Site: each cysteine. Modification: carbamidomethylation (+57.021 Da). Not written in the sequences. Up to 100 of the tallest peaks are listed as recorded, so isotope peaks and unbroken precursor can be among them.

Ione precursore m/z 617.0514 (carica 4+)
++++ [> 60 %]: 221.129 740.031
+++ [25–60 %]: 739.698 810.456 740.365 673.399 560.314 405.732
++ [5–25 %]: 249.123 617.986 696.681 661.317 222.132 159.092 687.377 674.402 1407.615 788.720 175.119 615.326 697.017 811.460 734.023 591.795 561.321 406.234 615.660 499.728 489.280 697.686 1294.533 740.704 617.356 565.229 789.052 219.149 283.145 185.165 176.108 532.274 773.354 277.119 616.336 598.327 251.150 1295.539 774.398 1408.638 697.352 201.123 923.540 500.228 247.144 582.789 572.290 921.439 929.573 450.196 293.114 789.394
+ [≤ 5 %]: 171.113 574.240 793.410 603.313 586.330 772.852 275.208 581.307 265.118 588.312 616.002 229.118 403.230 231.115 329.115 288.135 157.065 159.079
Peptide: TFEEDQRGAMETFIHLALNSR (confidence 0.99)
Mods: none
Theoretical neutral mass: 2464.1805 Da
Bond coverage: 11 of 20
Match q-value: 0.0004
From protein: RNA-free ribonuclease P (aq_880, O67035)
Protein positions: 19-39
Organism: Aquifex aeolicus
Neutral mass: 2464.176 Da
Stretches of unproven order: E4-D5, Q6-E11, T12-F13, L18-S20
Peak assignments: y1 (175.119), a2 (221.129), a2 13C (222.132), b2-H2O (231.115), b2 (249.123), IH internal (251.150), FE internal (277.119), y7++ (405.732), y7++ 13C (406.234), y4 (489.280), y5 (560.314), y5 13C (561.321), b10-H2O++ (574.240), y10++ (586.330), y16+++ (615.326), y16+++ 13C (615.660), y6 (673.399), y6 13C (674.402), y18+++ (696.681), y18+++ 13C (697.017), y18+++ 13C2 (697.352), y18+++ 13C3 (697.686), y19+++ (739.698), y19+++ 13C (740.031), y19+++ 13C2 (740.365), y19+++ 13C3 (740.704), y20+++ (788.720), y20+++ 13C (789.052), y20+++ 13C2 (789.394), y7 (810.456), y7 13C (811.460), y8 (923.540), b11 (1294.533), b11 13C (1295.539)

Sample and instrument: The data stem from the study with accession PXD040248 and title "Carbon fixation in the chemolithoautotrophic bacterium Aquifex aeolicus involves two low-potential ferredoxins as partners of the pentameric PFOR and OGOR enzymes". The biological source of the sample is Aquifex aeolicus. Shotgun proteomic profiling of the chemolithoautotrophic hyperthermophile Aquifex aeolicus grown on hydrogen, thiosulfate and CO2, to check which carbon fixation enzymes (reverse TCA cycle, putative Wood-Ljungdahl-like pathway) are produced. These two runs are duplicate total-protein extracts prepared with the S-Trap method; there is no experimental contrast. The sample: strain: VF5; material: cells; medium: SME mineral medium with H2/CO2 and thiosulfate; time: late exponential phase; extract: soluble fraction. Proteins were cut into peptides with trypsin. How were the spectra acquired? On Q Exactive, using HCD.